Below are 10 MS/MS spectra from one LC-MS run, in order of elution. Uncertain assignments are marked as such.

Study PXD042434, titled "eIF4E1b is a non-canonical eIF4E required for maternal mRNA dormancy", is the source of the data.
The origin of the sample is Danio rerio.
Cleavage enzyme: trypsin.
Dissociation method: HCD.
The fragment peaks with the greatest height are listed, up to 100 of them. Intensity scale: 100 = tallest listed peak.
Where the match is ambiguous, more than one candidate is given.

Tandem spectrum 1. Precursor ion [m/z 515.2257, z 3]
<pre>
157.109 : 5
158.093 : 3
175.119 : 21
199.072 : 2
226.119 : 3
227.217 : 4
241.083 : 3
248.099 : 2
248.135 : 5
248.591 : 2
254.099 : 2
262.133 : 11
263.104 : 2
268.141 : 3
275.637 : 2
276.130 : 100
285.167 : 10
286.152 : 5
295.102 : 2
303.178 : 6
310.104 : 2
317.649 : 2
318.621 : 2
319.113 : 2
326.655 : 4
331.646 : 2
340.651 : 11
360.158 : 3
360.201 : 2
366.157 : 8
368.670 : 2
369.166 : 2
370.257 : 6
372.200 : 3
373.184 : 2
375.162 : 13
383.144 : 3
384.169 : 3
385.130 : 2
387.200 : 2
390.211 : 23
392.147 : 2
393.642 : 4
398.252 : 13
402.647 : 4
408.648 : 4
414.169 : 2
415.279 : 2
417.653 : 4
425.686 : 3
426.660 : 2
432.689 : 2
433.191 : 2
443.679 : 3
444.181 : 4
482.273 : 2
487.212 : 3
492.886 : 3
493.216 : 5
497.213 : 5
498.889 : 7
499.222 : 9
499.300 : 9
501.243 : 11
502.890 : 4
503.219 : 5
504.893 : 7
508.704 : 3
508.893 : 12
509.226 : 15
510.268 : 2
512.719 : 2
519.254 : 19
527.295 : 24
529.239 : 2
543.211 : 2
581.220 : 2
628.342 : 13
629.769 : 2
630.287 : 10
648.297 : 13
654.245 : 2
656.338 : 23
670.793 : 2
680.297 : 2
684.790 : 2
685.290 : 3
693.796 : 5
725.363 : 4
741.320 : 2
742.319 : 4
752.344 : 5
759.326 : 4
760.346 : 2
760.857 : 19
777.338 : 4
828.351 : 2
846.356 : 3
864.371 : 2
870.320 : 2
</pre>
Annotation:
y1-H2O: 157.109
y1-NH3: 158.093
y1: 175.119
b2-NH3: 268.141
b4^2+: 276.130
b2: 285.167
y2-NH3: 286.152
y2: 303.178
b5-H2O^2+: 331.646
b5^2+: 340.651
a3: 370.257
y3-H2O: 372.200
y3-NH3: 373.184
b6-H2O^2+: 375.162
b6^2+: 384.169
y3: 390.211
b3: 398.252
y7^2+: 432.689
y7^2+ M+1: 433.191
y8^2+: 497.213
y4-H2O: 501.243
prec-H2O^3+: 509.226
y4: 519.254
y5-H2O: 630.287
y5: 648.297
b5: 680.297
y6-H2O: 759.326
y6: 777.338
y7-H2O: 846.356
y7: 864.371
What it could be:
#1 RQLEESEEESQR, carrying an aluminium ion in place of three protons (+23.958 Da) at an undetermined site, fairly confident, 90%
Protein: Myosin-11a isoform X1 (myh11a, A0A8M9QFE6)

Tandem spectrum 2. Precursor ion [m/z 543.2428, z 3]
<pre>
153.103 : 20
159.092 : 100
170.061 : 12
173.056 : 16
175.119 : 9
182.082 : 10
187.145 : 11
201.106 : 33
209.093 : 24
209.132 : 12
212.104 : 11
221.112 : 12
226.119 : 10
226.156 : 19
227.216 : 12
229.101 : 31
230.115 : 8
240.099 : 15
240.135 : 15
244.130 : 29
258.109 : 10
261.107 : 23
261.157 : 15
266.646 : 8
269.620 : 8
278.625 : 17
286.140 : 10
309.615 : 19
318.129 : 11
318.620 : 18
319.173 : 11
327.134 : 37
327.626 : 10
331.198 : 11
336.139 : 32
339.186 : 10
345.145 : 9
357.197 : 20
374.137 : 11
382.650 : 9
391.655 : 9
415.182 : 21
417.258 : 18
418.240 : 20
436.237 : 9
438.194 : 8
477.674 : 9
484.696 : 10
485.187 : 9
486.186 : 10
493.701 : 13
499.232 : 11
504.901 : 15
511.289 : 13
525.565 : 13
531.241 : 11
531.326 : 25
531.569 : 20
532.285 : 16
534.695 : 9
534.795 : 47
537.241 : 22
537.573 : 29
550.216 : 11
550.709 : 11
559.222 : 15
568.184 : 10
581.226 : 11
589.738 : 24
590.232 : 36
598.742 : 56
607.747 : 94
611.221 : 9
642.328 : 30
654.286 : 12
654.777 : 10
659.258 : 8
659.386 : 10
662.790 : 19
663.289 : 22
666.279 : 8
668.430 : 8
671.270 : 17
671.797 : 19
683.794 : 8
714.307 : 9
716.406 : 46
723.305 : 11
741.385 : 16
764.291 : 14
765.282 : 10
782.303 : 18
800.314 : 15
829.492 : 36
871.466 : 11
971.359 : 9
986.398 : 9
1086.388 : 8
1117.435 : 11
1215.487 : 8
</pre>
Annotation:
immonium W: 159.092
b2: 173.056
internal PM-CO: 201.106
y3^2+: 209.132
internal KP: 226.156
internal PM: 229.101
y2-NH3: 244.130
y2: 261.157
y4^2+: 266.646
b3: 286.140
internal MW: 318.129
y5-H2O^2+: 327.134
y5-NH3^2+: 327.626
y5^2+: 336.139
internal KPM: 357.197
y6-H2O^2+: 391.655
internal PMW: 415.182
y3: 417.258
y7-H2O^2+: 484.696
y7-NH3^2+: 485.187
y7^2+: 493.701
y12^3+: 504.901
b5: 511.289
y4: 532.285
prec-H2O^3+: 537.241
prec-NH3^3+: 537.573
y8-H2O^2+: 550.216
y8-NH3^2+: 550.709
y8^2+: 559.222
y9-H2O^2+: 598.742
y9^2+: 607.747
b6: 642.328
y10-H2O^2+: 662.790
y10-H2O^2+ M+1: 663.289
y5: 671.270
y10^2+: 671.797
y6-H2O: 782.303
y6: 800.314
y7: 986.398
y8: 1117.435
What it could be:
#1 DGIKPMWEDDRNK, carrying an aluminium ion in place of three protons (+23.958 Da) at an undetermined site, fairly confident, 90%
Protein: Eukaryotic translation initiation factor 4E family member 1c isoform X1 (eif4e1c, A0AC58H109)

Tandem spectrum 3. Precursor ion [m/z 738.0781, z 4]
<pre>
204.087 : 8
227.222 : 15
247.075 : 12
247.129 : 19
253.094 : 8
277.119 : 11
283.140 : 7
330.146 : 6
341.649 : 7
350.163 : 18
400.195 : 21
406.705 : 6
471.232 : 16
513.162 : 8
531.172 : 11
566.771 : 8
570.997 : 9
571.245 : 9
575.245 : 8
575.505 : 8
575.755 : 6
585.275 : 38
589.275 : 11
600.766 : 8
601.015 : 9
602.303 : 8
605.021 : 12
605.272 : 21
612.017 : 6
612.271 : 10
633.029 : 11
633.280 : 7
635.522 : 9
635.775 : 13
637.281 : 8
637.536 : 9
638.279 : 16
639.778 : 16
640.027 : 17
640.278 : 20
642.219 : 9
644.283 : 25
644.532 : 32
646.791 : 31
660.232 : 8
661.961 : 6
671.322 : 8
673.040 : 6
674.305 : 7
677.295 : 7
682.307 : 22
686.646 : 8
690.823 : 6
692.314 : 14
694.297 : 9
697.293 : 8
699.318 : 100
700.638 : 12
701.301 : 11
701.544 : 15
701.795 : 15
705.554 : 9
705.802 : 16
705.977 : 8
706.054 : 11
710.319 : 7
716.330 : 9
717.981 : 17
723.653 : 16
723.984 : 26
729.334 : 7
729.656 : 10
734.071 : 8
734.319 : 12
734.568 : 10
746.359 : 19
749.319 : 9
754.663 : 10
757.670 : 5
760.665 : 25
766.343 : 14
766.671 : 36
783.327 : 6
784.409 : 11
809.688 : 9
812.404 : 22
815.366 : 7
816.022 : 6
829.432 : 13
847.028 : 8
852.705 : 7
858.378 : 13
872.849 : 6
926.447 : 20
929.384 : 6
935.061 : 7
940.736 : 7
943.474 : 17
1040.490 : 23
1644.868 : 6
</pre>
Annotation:
y2: 247.129
internal PGQ: 283.140
b6-NH3^2+: 341.649
b6^2+: 350.163
b3: 400.195
b7^2+: 406.705
b4: 471.232
b5: 585.275
b10^2+: 589.275
b11-NH3^2+: 638.279
b11^2+: 646.791
a6: 671.322
b12^2+: 682.307
b6: 699.318
b13^2+: 746.359
a7: 784.409
b7: 812.404
b8: 926.447
b9: 1040.490
What it could be:
#1 RNEANNINNHDAKPGQGEDAQFEMDI + a sodium ion in place of a proton (+21.982 Da) (site open), tentative, 40%

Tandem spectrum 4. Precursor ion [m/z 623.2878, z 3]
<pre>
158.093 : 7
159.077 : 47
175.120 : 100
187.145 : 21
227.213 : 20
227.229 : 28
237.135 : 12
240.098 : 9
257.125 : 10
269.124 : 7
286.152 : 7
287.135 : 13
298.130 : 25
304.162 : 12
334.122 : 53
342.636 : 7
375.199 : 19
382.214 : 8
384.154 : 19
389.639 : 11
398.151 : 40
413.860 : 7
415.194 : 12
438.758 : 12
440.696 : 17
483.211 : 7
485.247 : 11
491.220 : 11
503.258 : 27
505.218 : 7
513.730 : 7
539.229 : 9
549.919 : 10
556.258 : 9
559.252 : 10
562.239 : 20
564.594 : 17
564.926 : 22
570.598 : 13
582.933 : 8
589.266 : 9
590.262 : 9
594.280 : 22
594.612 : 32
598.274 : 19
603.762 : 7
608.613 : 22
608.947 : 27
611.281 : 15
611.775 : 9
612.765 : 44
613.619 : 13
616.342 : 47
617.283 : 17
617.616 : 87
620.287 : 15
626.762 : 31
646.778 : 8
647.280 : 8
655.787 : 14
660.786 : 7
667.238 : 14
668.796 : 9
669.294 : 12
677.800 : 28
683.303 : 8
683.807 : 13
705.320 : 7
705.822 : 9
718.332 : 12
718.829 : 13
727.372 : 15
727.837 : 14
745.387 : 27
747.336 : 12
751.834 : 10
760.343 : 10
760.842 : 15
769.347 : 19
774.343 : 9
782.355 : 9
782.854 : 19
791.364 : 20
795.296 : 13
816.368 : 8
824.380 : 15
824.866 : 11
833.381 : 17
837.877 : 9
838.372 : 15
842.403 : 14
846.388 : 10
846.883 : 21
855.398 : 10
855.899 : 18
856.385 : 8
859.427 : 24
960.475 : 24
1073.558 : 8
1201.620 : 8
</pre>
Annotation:
y1-NH3: 158.093
b2: 159.077
y1: 175.120
internal QQ: 257.125
b3-H2O: 269.124
y2-H2O: 286.152
b3: 287.135
y2: 304.162
y3: 375.199
b4: 415.194
y4-H2O: 485.247
y4: 503.258
y14^3+: 570.598
y15^3+: 594.280
y15^3+ M+1: 594.612
y5: 616.342
prec-H2O^3+: 617.283
prec-NH3^3+: 617.616
b6: 667.238
y11-H2O^2+: 668.796
y11-NH3^2+: 669.294
y11^2+: 677.800
y12-H2O^2+: 718.332
y12-H2O^2+ M+1: 718.829
y6-H2O: 727.372
y6: 745.387
y13-H2O^2+: 782.355
y13-NH3^2+: 782.854
y13^2+: 791.364
b7: 795.296
y7-NH3: 842.403
y14-H2O^2+: 846.388
y14-NH3^2+: 846.883
y14^2+: 855.398
y14^2+ M+1: 855.899
y7: 859.427
y8: 960.475
y9: 1073.558
y10: 1201.620
What it could be:
#1 SAQQVDQLTNELQAER with a calcium ion in place of two protons (+37.947 Da) (unlocalised), fairly confident, 90%
Protein: Myosin-11a isoform X1 (myh11a, A0A8M9QFE6)

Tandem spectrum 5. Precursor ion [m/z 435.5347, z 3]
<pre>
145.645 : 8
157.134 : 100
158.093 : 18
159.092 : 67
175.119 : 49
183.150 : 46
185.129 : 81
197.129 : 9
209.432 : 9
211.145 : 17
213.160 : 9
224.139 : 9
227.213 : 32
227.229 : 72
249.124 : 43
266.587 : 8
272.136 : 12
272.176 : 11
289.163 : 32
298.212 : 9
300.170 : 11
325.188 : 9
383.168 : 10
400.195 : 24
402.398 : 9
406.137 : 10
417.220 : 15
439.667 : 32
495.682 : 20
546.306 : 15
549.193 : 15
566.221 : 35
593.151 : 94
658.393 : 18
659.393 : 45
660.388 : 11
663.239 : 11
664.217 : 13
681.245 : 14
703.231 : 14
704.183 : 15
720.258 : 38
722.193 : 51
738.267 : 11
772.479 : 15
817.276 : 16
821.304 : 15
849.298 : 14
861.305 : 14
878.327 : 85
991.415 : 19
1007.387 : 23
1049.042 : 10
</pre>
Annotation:
a2: 157.134
y1-NH3: 158.093
immonium W: 159.092
y1: 175.119
b2: 185.129
y2-NH3: 272.136
internal IW-CO: 272.176
y2: 289.163
b3: 298.212
internal IW: 300.170
y3-NH3: 400.195
y3: 417.220
y8-NH3^2+: 495.682
y4-NH3: 549.193
y4: 566.221
y5: 663.239
y6-NH3: 703.231
y6: 720.258
y7: 821.304
y8: 1007.387
What it could be:
#1 IAIWTGN[-17.0265]C[+45.9877]QNR, doubtful, 35%

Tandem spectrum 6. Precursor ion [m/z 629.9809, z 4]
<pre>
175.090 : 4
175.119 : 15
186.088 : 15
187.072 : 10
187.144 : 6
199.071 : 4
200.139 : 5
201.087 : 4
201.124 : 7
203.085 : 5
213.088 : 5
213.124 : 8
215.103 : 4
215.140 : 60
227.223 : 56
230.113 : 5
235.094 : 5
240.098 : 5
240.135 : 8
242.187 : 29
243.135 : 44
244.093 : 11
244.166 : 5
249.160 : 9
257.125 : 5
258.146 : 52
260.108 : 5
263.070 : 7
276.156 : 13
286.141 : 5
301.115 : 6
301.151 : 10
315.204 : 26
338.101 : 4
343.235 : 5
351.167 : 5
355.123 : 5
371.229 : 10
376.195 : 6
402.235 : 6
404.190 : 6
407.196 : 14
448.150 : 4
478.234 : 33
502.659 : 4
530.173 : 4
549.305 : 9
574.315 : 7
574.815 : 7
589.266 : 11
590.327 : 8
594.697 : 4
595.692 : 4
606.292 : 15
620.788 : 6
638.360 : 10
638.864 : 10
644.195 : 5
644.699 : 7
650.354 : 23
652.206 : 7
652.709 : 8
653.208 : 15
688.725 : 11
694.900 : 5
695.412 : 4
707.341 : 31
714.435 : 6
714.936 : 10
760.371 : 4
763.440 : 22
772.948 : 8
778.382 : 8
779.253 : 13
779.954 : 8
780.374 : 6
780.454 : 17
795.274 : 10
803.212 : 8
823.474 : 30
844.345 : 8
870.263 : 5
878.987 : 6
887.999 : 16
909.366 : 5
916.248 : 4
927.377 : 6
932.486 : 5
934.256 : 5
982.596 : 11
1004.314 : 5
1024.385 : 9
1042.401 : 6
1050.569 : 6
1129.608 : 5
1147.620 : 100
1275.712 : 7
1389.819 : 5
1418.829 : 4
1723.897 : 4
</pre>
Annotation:
b2: 186.088
y2-H2O: 258.146
y2: 276.156
internal DAV: 286.141
b3: 301.115
internal ATQ: 301.151
y3: 407.196
b4: 448.150
y4: 478.234
y5-NH3: 589.266
y5: 606.292
y6: 707.341
y7-H2O: 760.371
y7: 778.382
b7: 803.212
y8-H2O: 909.366
b8-H2O: 916.248
y8: 927.377
b8: 934.256
y9-H2O: 1024.385
y9: 1042.401
What it could be:
#1 NADM(ox)SEDMQQDAVDC(mmts)ATQAMEK, carrying an aluminium ion in place of three protons (+23.958 Da) at an undetermined site, tentative, 40%

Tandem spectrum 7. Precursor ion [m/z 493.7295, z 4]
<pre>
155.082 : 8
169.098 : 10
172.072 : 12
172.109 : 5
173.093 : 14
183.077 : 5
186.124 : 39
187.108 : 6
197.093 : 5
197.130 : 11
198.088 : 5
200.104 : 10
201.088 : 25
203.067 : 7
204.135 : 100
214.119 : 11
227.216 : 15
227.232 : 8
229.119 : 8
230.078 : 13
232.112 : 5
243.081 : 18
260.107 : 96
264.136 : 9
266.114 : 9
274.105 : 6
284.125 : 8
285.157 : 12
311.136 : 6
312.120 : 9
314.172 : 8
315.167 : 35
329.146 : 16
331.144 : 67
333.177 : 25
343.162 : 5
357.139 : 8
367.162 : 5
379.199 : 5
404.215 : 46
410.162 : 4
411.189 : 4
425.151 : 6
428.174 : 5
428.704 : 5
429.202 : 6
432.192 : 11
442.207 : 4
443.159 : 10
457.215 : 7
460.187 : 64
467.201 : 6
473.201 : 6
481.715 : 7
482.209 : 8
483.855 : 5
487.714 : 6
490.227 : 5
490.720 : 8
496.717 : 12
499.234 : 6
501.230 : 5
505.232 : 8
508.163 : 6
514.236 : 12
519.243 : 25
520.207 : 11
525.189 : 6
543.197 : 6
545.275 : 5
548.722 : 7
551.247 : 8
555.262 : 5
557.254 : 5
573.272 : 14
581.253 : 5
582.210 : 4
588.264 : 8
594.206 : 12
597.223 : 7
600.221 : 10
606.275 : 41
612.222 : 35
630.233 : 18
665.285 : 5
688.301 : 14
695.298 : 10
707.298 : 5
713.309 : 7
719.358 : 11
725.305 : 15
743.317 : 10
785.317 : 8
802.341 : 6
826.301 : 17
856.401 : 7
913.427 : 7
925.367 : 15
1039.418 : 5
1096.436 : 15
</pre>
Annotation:
internal QA-CO: 172.109
internal AE-CO: 173.093
internal AE-H2O: 183.077
y2-H2O: 186.124
y2-NH3: 187.108
internal QA: 200.104
internal AE: 201.088
internal SD: 203.067
y2: 204.135
internal NV: 214.119
a2: 232.112
b2-NH3: 243.081
b2: 260.107
internal SDA: 274.105
internal QAE-H2O: 311.136
internal AEL: 314.172
y3-H2O: 315.167
internal QAE: 329.146
b3: 331.144
y3: 333.177
y4: 404.215
a4: 432.192
b4-NH3: 443.159
b4: 460.187
y5-H2O: 501.230
y5: 519.243
a5: 545.275
b5-H2O: 555.262
b5: 573.272
y6-H2O: 588.264
y6: 606.275
y7: 719.358
b7: 826.301
b8: 925.367
b9: 1039.418
What it could be:
#1 MQAELDNVNTLLSDAEGK with an aluminium ion in place of three protons (+23.958 Da); the site is not settled, fairly confident, 90%
Protein: Myosin-9 isoform X1 (myh9b, A0AC58J082)

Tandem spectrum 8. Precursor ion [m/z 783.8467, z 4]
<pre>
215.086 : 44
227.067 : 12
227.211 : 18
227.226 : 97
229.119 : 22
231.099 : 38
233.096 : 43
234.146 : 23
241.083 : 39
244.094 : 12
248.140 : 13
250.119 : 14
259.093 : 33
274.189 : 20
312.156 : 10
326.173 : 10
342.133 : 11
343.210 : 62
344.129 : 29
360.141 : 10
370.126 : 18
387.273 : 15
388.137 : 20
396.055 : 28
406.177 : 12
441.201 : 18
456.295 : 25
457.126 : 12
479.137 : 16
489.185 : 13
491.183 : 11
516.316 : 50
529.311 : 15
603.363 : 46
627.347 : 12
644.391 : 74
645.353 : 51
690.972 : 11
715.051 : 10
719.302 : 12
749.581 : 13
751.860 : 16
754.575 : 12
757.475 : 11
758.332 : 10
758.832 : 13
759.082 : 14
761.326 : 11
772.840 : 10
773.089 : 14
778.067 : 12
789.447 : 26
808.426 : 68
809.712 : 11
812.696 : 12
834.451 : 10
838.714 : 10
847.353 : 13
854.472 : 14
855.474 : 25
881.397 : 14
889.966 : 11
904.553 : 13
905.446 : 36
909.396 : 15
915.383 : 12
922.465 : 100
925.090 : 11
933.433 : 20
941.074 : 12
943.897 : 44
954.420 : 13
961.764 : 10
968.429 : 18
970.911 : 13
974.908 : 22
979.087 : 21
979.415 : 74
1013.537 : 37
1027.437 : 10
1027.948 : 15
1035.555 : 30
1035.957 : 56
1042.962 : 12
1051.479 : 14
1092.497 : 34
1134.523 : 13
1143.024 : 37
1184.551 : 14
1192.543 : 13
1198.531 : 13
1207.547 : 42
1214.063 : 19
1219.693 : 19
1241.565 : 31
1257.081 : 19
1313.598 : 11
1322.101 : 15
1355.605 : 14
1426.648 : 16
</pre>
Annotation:
b2-H2O: 215.086
internal EV: 229.119
internal TE: 231.099
b2: 233.096
internal EE-H2O: 241.083
internal EE: 259.093
y2: 274.189
internal TEE-H2O: 342.133
b3-H2O: 344.129
internal TEE: 360.141
internal EEE-H2O: 370.126
y3: 387.273
internal EEE: 388.137
internal TEEE: 489.185
b4: 491.183
y4: 516.316
y5-H2O: 627.347
y5: 645.353
y18^3+: 690.972
b6: 719.302
y6: 808.426
y23^3+: 881.397
y7-NH3: 905.446
y15^2+: 915.383
y7: 922.465
y16^2+: 943.897
y17-NH3^2+: 970.911
b18^2+: 974.908
y17^2+: 979.415
y18-NH3^2+: 1027.437
y18-NH3^2+ M+1: 1027.948
y8: 1035.555
y18^2+: 1035.957
y19^2+: 1092.497
y20-NH3^2+: 1134.523
y20^2+: 1143.024
y9: 1184.551
y21-H2O^2+: 1198.531
y21^2+: 1207.547
y10: 1241.565
y22^2+: 1257.081
y11: 1355.605
y12: 1426.648
What it could be:
#1 MTEEEVETLLAGHEDANGC(mmts)INYEELVR with a sodium ion in place of a proton (+21.982 Da) (unlocalised), tentative, 40%

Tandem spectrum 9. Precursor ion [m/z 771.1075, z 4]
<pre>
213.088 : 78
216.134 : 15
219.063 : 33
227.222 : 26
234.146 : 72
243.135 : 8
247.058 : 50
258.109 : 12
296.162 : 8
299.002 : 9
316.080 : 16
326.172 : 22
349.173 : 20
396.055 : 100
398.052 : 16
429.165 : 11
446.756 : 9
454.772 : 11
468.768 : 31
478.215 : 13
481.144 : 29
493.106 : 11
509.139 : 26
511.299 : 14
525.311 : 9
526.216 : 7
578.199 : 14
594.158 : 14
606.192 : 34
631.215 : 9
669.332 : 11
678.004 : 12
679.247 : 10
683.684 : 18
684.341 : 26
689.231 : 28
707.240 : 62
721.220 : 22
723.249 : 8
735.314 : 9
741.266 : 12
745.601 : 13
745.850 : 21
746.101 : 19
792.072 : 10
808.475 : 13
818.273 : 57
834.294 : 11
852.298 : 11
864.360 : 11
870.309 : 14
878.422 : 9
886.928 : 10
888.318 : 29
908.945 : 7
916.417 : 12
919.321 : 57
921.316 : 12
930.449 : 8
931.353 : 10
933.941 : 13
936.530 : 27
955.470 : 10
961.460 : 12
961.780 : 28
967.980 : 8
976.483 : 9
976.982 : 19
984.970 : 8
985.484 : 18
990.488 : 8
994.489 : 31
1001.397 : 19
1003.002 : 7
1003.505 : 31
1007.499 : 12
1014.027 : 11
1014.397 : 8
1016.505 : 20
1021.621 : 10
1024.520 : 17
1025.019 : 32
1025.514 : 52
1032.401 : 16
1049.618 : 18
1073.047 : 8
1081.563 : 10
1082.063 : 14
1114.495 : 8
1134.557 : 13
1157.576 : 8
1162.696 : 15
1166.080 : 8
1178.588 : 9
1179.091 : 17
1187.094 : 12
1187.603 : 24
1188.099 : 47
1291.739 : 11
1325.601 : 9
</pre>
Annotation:
y2-H2O: 216.134
y2: 234.146
b3: 296.162
internal LPD: 326.172
y3: 349.173
internal PC[+45.9877]C[+45.9877]: 396.055
y4: 478.215
internal PPC[+45.9877]C[+45.9877]: 493.106
internal PC[+45.9877]C[+45.9877]L: 509.139
internal PGVTR: 511.299
b5: 594.158
internal PPC[+45.9877]C[+45.9877]L: 606.192
a6: 679.247
b6-H2O: 689.231
b6: 707.240
internal PC[+45.9877]C[+45.9877]LPD: 721.220
y6: 735.314
y26^4+: 745.850
y26^4+ M+1: 746.101
y7-H2O: 870.309
y7: 888.318
b8: 919.321
y25^3+: 961.780
y17-H2O^2+: 967.980
y17^2+: 976.982
y8: 1001.397
b9-H2O: 1014.397
y18-H2O^2+: 1016.505
y18^2+: 1025.514
b9: 1032.401
y19-H2O^2+: 1073.047
y19^2+: 1082.063
y9: 1114.495
y21-H2O^2+: 1179.091
y21^2+: 1188.099
What it could be:
#1 TPPC(mmts)C(mmts)LPDIPGVTRPSLQIIEQEEDSK with an aluminium ion in place of three protons (+23.958 Da) (unlocalised), tentative, 40%

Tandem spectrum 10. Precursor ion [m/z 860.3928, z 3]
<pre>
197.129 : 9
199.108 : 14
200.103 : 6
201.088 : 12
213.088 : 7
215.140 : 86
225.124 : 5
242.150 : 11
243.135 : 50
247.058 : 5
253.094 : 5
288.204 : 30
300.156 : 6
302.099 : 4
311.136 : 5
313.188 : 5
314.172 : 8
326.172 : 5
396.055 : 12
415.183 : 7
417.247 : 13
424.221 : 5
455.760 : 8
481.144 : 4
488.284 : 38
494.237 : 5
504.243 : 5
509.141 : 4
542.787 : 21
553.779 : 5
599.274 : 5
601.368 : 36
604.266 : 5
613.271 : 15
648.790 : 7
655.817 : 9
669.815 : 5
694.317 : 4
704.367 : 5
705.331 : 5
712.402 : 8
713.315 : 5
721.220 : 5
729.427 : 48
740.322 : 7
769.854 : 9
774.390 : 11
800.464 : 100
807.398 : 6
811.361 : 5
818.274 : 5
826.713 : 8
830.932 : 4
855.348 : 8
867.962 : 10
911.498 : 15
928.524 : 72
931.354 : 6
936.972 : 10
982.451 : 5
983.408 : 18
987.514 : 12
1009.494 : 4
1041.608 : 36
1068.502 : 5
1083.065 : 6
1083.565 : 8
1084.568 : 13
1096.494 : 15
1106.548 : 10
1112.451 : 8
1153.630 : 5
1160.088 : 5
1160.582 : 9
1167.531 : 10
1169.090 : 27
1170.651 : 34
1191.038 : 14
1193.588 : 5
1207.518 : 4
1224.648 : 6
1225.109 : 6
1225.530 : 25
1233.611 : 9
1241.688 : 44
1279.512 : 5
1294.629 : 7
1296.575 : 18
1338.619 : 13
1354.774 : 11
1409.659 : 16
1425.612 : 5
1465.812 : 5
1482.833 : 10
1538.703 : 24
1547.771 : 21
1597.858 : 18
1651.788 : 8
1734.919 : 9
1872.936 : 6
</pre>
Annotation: nothing assigned
What it could be: unassigned